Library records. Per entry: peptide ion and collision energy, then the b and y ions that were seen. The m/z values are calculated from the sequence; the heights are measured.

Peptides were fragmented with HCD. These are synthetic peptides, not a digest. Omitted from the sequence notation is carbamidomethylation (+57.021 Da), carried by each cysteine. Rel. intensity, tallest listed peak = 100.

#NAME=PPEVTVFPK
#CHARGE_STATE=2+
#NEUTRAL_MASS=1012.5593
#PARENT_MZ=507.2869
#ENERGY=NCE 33
147.113 / 12.0 [y1], 195.113 / 6.0 [b2], 244.166 / 100.0 [y2], 324.155 / 12.0 [b3], 391.234 / 25.0 [y3],
423.224 / 24.0 [b4], 458.761 / 80.0 [y8^2], 490.302 / 7.0 [y4], 524.271 / 18.0 [b5], 591.350 / 10.0 [y5],
623.340 / 33.0 [b6], 770.408 / 45.0 [b7], 819.461 / 22.0 [y7], 916.514 / 51.0 [y8]

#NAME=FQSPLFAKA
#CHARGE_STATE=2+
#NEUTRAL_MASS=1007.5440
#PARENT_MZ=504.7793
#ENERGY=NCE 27
218.150 / 7.0 [y2], 276.134 / 57.0 [b2], 289.187 / 7.0 [y3], 323.700 / 3.0 [y6^2], 363.166 / 14.0 [b3],
367.216 / 2.0 [y7^2], 431.245 / 2.0 [y8^2], 436.255 / 8.0 [y4], 549.340 / 3.0 [y5], 573.303 / 2.0 [b5],
646.392 / 33.0 [y6], 720.372 / 2.0 [b6], 733.424 / 100.0 [y7], 791.409 / 3.0 [b7], 861.483 / 6.0 [y8]

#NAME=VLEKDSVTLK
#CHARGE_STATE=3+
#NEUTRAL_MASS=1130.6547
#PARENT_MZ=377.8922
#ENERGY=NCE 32
147.113 / 100.0 [y1], 213.160 / 16.0 [b2], 260.197 / 44.0 [y2], 342.202 / 1.0 [b3], 361.245 / 68.0 [y3],
395.737 / 30.0 [y7^2], 460.258 / 4.0 [y8^2], 460.313 / 12.0 [y4], 516.800 / 14.0 [y9^2], 547.345 / 41.0 [y5],
585.324 / 2.0 [b5], 662.372 / 99.0 [y6], 672.356 / 10.0 [b6], 790.467 / 55.0 [y7], 919.509 / 19.0 [y8]

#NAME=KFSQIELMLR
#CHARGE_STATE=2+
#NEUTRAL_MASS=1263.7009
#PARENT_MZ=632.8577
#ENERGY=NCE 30
175.119 / 19.8 [y1], 276.171 / 26.7 [b2], 288.203 / 7.0 [y2], 363.203 / 5.8 [b3], 419.243 / 8.1 [y3],
491.261 / 2.3 [b4], 532.328 / 18.6 [y4], 604.345 / 7.0 [b5], 661.370 / 38.4 [y5], 733.388 / 4.7 [b6],
774.454 / 30.2 [y6], 846.472 / 2.3 [b7], 902.513 / 17.4 [y7], 977.512 / 3.5 [b8], 989.545 / 100.0 [y8],
1090.597 / 2.3 [b9], 1136.613 / 58.1 [y9]

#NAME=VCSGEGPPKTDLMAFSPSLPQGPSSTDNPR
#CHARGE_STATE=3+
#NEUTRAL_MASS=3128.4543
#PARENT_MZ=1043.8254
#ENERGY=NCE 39
175.119 / 18.0 [y1], 260.106 / 13.0 [b2], 272.172 / 30.0 [y2], 347.138 / 4.0 [b3], 386.215 / 65.0 [y3],
404.160 / 3.0 [b4], 437.207 / 2.0 [y8^2], 501.242 / 5.0 [y4], 533.202 / 2.0 [b5], 564.753 / 3.0 [b11^2],
578.273 / 14.0 [y11^2], 689.321 / 9.0 [y6], 776.353 / 7.0 [y7], 873.406 / 27.0 [y8], 912.424 / 7.0 [b9],
930.428 / 50.0 [y9], 931.427 / 21.0 [b18^2], 1001.489 / 6.0 [y19^2], 1013.472 / 3.0 [b10], 1058.486 / 12.0 [y10],
1128.499 / 9.0 [b11], 1155.539 / 100.0 [y11], 1241.583 / 3.0 [b12], 1268.623 / 3.0 [y12], 1355.655 / 5.0 [y13],
1372.624 / 2.0 [b13], 1443.661 / 4.0 [b14], 1452.708 / 17.0 [y14], 1539.740 / 4.0 [y15]

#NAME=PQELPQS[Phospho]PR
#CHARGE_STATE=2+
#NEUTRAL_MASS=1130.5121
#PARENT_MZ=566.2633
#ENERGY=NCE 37
175.119 / 51.0 [y1], 226.119 / 80.0 [b2], 272.172 / 100.0 [y2], 332.644 / 9.0 [y5^2], 355.161 / 80.0 [b3],
439.170 / 4.0 [y3], 468.245 / 18.0 [b4], 664.281 / 36.0 [y5], 777.365 / 6.0 [y6], 906.408 / 3.0 [y7]

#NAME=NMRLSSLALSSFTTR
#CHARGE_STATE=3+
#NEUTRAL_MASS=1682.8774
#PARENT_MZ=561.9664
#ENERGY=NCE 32
175.119 / 8.0 [y1], 262.645 / 2.0 [y4^2], 276.167 / 4.0 [y2], 345.174 / 2.0 [b6^2], 377.214 / 18.0 [y3],
401.716 / 3.0 [b7^2], 437.234 / 6.0 [b8^2], 493.776 / 2.0 [b9^2], 524.283 / 30.0 [y4], 537.292 / 3.0 [b10^2],
602.308 / 3.0 [b5], 611.315 / 44.0 [y5], 689.340 / 23.0 [b6], 698.347 / 100.0 [y6], 785.424 / 3.0 [y14^2],
802.424 / 36.0 [b7], 811.431 / 31.0 [y7], 873.461 / 76.0 [b8], 882.468 / 14.0 [y8], 986.545 / 9.0 [b9]

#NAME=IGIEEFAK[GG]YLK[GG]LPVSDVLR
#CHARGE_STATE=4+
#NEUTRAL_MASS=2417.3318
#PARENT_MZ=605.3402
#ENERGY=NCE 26
171.113 / 12.0 [b2], 175.119 / 2.0 [y1], 284.197 / 4.0 [b3], 288.203 / 5.0 [y2], 295.169 / 5.0 [y5^2],
387.271 / 8.0 [y3], 393.229 / 53.0 [y7^2], 413.239 / 7.0 [b4], 449.771 / 7.0 [y8^2], 501.766 / 4.0 [b8^2],
502.298 / 10.0 [y4], 507.608 / 1.0 [b11^3], 542.282 / 8.0 [b5], 545.303 / 5.0 [b12^3], 553.658 / 4.0 [y12^3],
570.840 / 18.0 [y9^2], 577.337 / 6.0 [y13^3], 577.654 / 4.0 [b13^3], 583.298 / 3.0 [b9^2], 589.330 / 80.0 [y5],
610.677 / 5.0 [b14^3], 626.360 / 6.0 [y14^3], 627.382 / 14.0 [y10^2], 639.840 / 4.0 [b10^2], 669.374 / 2.0 [y15^3],
688.399 / 13.0 [y6], 689.350 / 11.0 [b6], 708.914 / 23.0 [y11^2], 712.388 / 5.0 [y16^3], 750.083 / 6.0 [y17^3],
760.388 / 12.0 [b7], 760.909 / 23.0 [b11^2], 769.090 / 20.0 [y18^3], 785.452 / 100.0 [y7], 817.451 / 13.0 [b12^2],
829.983 / 8.0 [y12^2], 865.502 / 7.0 [y13^2], 865.977 / 6.0 [b13^2], 898.536 / 14.0 [y8], 939.036 / 3.0 [y14^2],
1002.525 / 7.0 [b8], 1003.557 / 8.0 [y15^2], 1068.078 / 3.0 [y16^2], 1165.589 / 8.0 [b9], 1278.673 / 3.0 [b10]

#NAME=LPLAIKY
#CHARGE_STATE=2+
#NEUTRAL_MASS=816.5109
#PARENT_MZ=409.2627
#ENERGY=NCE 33
182.081 / 39.5 [y1], 211.144 / 65.1 [b2], 310.176 / 94.2 [y2], 324.228 / 3.5 [b3], 352.721 / 100.0 [y6^2],
395.265 / 46.5 [b4], 423.260 / 18.6 [y3], 494.297 / 50.0 [y4], 607.381 / 53.5 [y5], 704.434 / 24.4 [y6]

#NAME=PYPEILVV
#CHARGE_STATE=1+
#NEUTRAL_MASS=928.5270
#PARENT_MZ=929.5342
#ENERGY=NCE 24
261.123 / 2.0 [b2], 358.176 / 2.0 [b3], 487.219 / 18.0 [b4], 600.303 / 40.0 [b5], 669.418 / 50.0 [y6],
713.387 / 78.0 [b6], 812.455 / 100.0 [b7], 832.482 / 3.0 [y7]

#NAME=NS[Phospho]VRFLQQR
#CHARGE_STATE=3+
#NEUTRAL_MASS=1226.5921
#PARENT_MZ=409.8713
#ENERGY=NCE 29
175.119 / 25.0 [y1], 216.122 / 3.0 [y3^2], 282.049 / 3.0 [b2], 303.178 / 53.0 [y2], 424.248 / 43.0 [y6^2],
431.236 / 100.0 [y3], 473.783 / 46.0 [y7^2], 544.320 / 14.0 [y4], 684.286 / 2.0 [b5], 691.389 / 14.0 [y5]

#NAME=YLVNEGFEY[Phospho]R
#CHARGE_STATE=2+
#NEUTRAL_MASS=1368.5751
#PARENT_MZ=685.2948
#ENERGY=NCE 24
175.119 / 6.0 [y1], 277.155 / 98.0 [b2], 376.223 / 23.0 [b3], 418.149 / 10.0 [y2], 490.266 / 6.0 [b4],
497.687 / 8.0 [y7^2], 547.221 / 43.0 [y8^2], 603.763 / 13.0 [y9^2], 619.309 / 15.0 [b5], 694.260 / 18.0 [y4],
751.281 / 78.0 [y5], 880.324 / 26.0 [y6], 952.441 / 2.0 [b8], 994.367 / 100.0 [y7], 1093.435 / 86.0 [y8],
1206.519 / 5.0 [y9]